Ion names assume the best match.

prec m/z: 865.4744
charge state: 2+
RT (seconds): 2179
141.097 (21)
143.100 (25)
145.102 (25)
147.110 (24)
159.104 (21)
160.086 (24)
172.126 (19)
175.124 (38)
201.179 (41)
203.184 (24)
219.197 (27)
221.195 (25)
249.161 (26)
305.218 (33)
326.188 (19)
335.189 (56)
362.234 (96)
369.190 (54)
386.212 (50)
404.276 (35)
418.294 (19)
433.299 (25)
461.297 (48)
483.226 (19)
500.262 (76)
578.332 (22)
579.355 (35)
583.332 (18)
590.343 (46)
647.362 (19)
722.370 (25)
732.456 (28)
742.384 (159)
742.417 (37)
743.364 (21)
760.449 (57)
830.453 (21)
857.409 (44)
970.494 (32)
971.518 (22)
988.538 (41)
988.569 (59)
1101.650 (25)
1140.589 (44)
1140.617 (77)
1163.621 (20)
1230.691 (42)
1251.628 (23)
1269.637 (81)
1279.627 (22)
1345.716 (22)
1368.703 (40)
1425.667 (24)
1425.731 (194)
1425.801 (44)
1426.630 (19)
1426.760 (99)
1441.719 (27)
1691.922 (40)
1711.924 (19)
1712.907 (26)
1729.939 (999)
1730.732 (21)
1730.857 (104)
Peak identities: y3 +PNR 386.21, y4 +N 500.26, y6 +IE 742.38, y7 +D 857.41, y8 +I 970.49, y10 +GL 1140.59, y11 +E 1269.64, y12 +V 1368.70, b1 +[iTRAQ8plex]-G 362.23, b2 +V 461.30, b3 +E 590.34, b4 +G 647.36, b5 +L 760.45, b7 +ID 988.57, b8 +I 1101.65, b9 +E 1230.69, y3-NH3 369.19, y4-NH3 483.23, y11-H2O 1251.63, a2 433.30, a5 732.46, precursor 1729.94
Peptide: [iTRAQ8plex]-GVEGLIDIENPNR [0.99]
PTMs: an iTRAQ 8-plex tag on the N-terminus; Formula: C67[13C]7H124N21[15N]O25; Monoisotopic mass: 1728.9313 Da; Mass error: +1.7 ppm; Intensity explained: 58%; Bond coverage: 10 of 12; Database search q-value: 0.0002; Protein match: 28 kDa heat- and acid-stable phosphoprotein (Pdap1, Q3UHX2); Location: 76-88; Protein's organism: Mus musculus; Residues whose order the peaks leave open: P11-R13

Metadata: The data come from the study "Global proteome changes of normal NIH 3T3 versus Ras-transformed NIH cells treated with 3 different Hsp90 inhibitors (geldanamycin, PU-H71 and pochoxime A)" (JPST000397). Sample source (organism): Mus musculus. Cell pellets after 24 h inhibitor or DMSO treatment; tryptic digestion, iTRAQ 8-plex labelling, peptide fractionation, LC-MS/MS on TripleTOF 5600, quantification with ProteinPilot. Conditions of this sample: material: cultured fibroblast cells; time: 24 h treatment; medium: DMEM with 10% fetal bovine serum; mixed in run: normal NIH-3T3 and Ras-transformed NIH-3T3 cells treated with vehicle (DMSO), geldanamycin, PU-H71 or pochoxime A. Digestion: trypsin. These spectra were measured on TripleTOF 5600.